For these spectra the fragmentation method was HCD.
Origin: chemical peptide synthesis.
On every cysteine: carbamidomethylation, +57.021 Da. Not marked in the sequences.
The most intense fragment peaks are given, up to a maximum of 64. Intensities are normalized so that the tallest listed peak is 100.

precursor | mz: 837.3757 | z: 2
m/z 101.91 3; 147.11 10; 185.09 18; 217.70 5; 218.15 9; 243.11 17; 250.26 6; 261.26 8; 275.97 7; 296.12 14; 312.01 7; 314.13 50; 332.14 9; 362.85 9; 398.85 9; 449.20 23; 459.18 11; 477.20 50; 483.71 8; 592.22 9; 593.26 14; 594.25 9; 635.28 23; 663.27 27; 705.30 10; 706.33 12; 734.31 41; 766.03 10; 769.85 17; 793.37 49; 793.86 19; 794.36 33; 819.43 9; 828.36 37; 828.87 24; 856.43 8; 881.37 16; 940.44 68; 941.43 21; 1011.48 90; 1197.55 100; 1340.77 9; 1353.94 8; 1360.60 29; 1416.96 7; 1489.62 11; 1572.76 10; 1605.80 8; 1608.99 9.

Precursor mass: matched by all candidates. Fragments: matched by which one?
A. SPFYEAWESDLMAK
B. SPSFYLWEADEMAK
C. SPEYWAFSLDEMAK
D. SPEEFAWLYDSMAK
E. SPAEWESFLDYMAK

C fits best. A count of matched b and y ions gives 6 for A, 5 for B, 16 for C, 6 for D and 4 for E.

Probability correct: 0.99
Ions assigned: y1 at 147.11 | b2 at 185.09 | y2 at 218.15 | b3-H2O at 296.12 | b3 at 314.13 | a4 at 449.20 | b4-H2O at 459.18 | b4 at 477.20 | y5 at 593.26 | a5 at 635.28 | b5 at 663.27 | y6 at 706.33 | b6 at 734.31 | y7 at 793.37 | y13++ at 793.86 | y13++ isotope at 794.36 | prec-H2O++ at 828.36 | prec-NH3++ at 828.87 | b7 at 881.37 | y8 at 940.44 | y9 at 1011.48 | y10 at 1197.55 | y11 at 1360.60